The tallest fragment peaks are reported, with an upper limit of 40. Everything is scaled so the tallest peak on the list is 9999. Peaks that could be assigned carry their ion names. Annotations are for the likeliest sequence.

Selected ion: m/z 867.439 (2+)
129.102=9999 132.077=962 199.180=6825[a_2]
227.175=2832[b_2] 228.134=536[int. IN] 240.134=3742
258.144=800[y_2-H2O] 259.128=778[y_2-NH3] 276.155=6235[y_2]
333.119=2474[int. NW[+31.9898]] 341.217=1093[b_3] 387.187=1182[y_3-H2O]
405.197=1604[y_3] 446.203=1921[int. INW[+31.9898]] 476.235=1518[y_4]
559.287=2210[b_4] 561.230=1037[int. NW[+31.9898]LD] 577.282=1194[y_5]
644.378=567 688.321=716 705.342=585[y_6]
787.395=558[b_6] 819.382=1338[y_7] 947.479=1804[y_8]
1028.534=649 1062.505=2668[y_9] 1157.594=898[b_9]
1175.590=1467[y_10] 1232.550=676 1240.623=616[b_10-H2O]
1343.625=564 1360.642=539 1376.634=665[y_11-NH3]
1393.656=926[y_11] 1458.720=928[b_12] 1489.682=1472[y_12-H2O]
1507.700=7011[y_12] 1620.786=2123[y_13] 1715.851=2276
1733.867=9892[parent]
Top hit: IINW[+31.9898]LDKNQTAEKE
Confidence: good
Could also be: none
Calculated monoisotopic mass: 1732.8632 Da
Source protein: Heat shock cognate 71 kDa protein (HSPA8, P11142)
Precursor neutral mass: 1732.863 Da
Residues whose order the peaks leave open: K13-E14

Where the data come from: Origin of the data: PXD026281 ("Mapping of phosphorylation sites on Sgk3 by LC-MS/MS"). Sample source (organism): Homo sapiens. The sample: strain: HEK 293T cells (expression host); material: purified recombinant Sgk3 protein; extract: GluC digest. The sample was digested using Glu-C. Data were collected on Q Exactive. Processing: isotope clusters collapsed and converted to charge 1; other peaks left as measured.